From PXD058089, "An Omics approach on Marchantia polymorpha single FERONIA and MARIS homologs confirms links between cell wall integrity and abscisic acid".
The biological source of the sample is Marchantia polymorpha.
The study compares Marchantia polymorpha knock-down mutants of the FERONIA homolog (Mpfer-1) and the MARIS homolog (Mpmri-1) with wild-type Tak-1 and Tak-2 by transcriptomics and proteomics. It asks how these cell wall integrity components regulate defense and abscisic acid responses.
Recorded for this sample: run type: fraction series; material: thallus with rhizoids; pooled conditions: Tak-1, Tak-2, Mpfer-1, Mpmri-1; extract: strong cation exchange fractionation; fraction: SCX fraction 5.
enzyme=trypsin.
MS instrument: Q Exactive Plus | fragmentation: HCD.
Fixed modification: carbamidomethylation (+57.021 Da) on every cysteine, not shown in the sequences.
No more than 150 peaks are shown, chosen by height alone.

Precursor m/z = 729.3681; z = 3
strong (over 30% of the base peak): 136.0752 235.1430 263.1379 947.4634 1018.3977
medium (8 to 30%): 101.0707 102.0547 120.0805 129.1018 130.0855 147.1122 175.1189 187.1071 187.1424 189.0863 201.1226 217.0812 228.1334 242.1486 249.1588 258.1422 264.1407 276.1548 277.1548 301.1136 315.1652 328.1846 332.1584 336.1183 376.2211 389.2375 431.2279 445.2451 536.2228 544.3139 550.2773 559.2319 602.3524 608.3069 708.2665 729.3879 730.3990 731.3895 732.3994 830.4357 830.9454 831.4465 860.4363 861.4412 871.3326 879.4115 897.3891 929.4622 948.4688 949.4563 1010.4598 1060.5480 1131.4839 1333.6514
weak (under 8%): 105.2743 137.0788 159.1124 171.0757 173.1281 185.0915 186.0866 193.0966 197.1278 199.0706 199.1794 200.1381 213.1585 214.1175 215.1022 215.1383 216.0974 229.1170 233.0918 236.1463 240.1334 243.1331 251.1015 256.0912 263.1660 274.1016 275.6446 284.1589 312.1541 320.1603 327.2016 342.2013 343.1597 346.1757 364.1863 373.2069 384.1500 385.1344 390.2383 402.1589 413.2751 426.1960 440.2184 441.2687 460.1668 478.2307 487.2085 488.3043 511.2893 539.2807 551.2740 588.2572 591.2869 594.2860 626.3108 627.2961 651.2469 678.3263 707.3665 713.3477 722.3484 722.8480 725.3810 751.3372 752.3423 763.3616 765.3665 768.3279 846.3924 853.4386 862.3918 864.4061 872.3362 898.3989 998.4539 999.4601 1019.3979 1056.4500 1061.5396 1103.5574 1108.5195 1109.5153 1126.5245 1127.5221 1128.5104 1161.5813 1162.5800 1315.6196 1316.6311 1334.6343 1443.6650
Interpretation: VYIYSVQGDTLSEENVLEK
Match confidence: almost certain, 99%
Alternatives: none
Modifications: none; Formula: C97H152N22O35; Calculated mass: 2185.0790 Da; Precursor mass error: +1.6 ppm; Intensity explained: 63%; Backbone bonds with an ion: 16 of 18; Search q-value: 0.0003; Source protein: Anaphase-promoting complex subunit 4 WD40 domain-containing protein (AXG93_4448s1090, A0A176VCS9); Observed mass: 2185.082 Da; Stretches of unproven order: V1-Y2, G8-D9
Fragment assignments:
- immonium Q, 101.0707
- immonium E, 102.0547
- y(1)-H2O, 129.1018
- y(1)-NH3, 130.0855
- immonium Y, 136.0752
- immonium Y 13C, 137.0788
- y(1), 147.1122
- SV-CO internal, 159.1124
- LS-CO internal, 173.1281
- QG internal, 186.0866
- SV internal, 187.1071
- TL-CO internal, 187.1424
- DT-CO internal, 189.0863
- TL-H2O internal, 197.1278
- DT-H2O internal, 199.0706
- VQ-CO internal, 200.1381
- LS internal, 201.1226
- VL internal, 213.1585
- NV internal, 214.1175
- TL internal, 215.1383
- DT internal, 217.0812
- VQ internal, 228.1334
- YS-H2O internal, 233.0918
- a(2), 235.1430
- a(2) 13C, 236.1463
- LE internal, 243.1331
- YI-CO internal, 249.1588
- YS internal, 251.1015
- GDT-H2O internal, 256.0912
- y(2)-H2O, 258.1422
- b(2), 263.1379
- b(2) 13C, 264.1407
- GDT internal, 274.1016
- y(2), 276.1548
- YI internal, 277.1548
- QGD internal, 301.1136
- SVQ internal, 315.1652
- NVL internal, 327.2016
- VLE internal, 342.2013
- ENV internal, 343.1597
- IYS-H2O internal, 346.1757
- IYS internal, 364.1863
- b(3), 376.2211
- y(3), 389.2375
- y(3) 13C, 390.2383
- QGDT internal, 402.1589
- YIY internal, 440.2184
- SEEN internal, 460.1668
- YSVQ internal, 478.2307
- y(4), 488.3043
- a(4), 511.2893
- b(4), 539.2807
- y(5), 602.3524
- b(5)-H2O, 608.3069
- b(5), 626.3108
- b(6)-H2O, 707.3665
- y(13)-H2O++, 722.3484
- y(13)-H2O++ 13C, 722.8480
- b(6), 725.3810
- y(6), 731.3895
- y(6) 13C, 732.3994
- b(7), 853.4386
- y(7), 860.4363
- y(7) 13C, 861.4412
- y(8)-H2O, 929.4622
- y(8), 947.4634
- y(8) 13C, 948.4688
- y(9), 1060.5480
- b(10)-H2O, 1108.5195
- b(10)-H2O 13C, 1109.5153
- b(10), 1126.5245
- b(10) 13C, 1127.5221
- y(10), 1161.5813
- y(10) 13C, 1162.5800
- y(12)-H2O, 1315.6196
- y(12)-H2O 13C, 1316.6311
- y(12), 1333.6514
- y(13)-H2O, 1443.6650